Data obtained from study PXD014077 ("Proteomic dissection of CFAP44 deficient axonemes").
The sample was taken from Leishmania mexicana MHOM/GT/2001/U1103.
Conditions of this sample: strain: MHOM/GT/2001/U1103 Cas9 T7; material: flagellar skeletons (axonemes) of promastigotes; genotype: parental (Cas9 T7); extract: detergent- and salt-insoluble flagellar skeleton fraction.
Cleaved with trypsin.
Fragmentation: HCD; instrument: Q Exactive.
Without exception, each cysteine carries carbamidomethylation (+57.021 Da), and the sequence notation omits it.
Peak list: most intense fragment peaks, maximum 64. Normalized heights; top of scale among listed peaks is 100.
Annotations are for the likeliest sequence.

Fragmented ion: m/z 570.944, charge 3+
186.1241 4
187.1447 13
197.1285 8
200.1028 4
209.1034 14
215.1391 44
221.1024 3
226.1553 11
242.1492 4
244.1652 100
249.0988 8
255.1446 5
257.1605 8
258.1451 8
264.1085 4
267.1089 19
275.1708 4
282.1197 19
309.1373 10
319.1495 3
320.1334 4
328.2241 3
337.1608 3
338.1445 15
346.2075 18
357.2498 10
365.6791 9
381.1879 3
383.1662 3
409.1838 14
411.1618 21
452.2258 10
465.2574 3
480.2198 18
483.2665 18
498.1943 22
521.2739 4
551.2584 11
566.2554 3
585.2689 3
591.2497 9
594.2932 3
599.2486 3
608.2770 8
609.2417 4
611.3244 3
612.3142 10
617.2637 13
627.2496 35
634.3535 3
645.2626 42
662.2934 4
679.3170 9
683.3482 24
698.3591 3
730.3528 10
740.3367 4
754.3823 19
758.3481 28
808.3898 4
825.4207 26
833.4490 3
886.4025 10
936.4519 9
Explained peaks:
* 275.1708 = y2
* 346.2075 = y3
* 483.2665 = y4
* 612.3142 = y5
* 683.3482 = y6
* 754.3823 = y7
* 825.4207 = y8
* 282.1197 = b3
* 411.1618 = b4
* 498.1943 = b5
* 645.2626 = b6
* 758.3481 = b7
* 886.4025 = b8
* 257.1605 = y2-H2O
* 258.1451 = y2-NH3
* 465.2574 = y4-H2O
* 594.2932 = y5-H2O
* 808.3898 = y8-NH3
* 936.4519 = y9-NH3
* 264.1085 = b3-H2O
* 627.2496 = b6-H2O
* 740.3367 = b7-H2O
* 383.1662 = a4
* 617.2637 = a6
* 730.3528 = a7
* 200.1028 = internal QA
* 209.1034 = internal HA
* 242.1492 = internal LQ
* 249.0988 = internal HE-H2O
* 267.1089 = internal HE
* 320.1334 = internal AEH-H2O
* 337.1608 = internal HAQ
* 338.1445 = internal AEH
* 409.1838 = internal AAEH
Best candidate: SGHESFLQAAAEHAQK (0.99)
Elemental formula: C73H111N23O25; Explained intensity: 58%; Species: Leishmania mexicana; Observed mass: 1709.810 Da